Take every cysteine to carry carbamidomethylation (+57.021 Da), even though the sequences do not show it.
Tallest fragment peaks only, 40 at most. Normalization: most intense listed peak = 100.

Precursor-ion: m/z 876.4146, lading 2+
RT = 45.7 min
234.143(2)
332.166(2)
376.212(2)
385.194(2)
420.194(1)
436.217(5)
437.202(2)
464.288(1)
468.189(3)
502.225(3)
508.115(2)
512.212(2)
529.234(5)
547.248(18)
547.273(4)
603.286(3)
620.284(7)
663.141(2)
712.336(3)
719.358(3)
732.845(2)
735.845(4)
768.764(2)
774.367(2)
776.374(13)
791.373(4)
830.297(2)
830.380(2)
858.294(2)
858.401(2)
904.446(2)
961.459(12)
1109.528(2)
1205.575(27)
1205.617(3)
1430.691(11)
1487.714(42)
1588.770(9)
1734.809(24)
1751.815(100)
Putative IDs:
- YTGPQPFGQGVEDAASK (99%)
Modified residues: none
Cleavages seen: 11 of 16
Neutral mass: 1750.815 Da
Matched peaks:
234.143(2) [y2]
332.166(2) [none]
376.212(2) [y4]
385.194(2) [none]
420.194(1) [none]
436.217(5) [none]
437.202(2) [none]
464.288(1) [none]
468.189(3) [none]
502.225(3) [none]
508.115(2) [none]
512.212(2) [none]
529.234(5) [b5-H2O]
547.248(18) [b5]
547.273(4) [none]
603.286(3) [y12(2+)]
620.284(7) [y6]
663.141(2) [none]
712.336(3) [none]
719.358(3) [y7]
732.845(2) [none]
735.845(4) [y15-NH3(2+)]
768.764(2) [none]
774.367(2) [none]
776.374(13) [y8]
791.373(4) [b7]
830.297(2) [none]
830.380(2) [b8-H2O]
858.294(2) [none]
858.401(2) [none]
904.446(2) [y9]
961.459(12) [y10]
1109.528(2) [none]
1205.575(27) [y12]
1205.617(3) [none]
1430.691(11) [y14]
1487.714(42) [y15]
1588.770(9) [y16]
1734.809(24) [none]
1751.815(100) [precursor]

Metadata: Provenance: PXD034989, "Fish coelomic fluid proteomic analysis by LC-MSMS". Proteolytic enzyme: trypsin. The spectra were recorded on timsTOF Pro.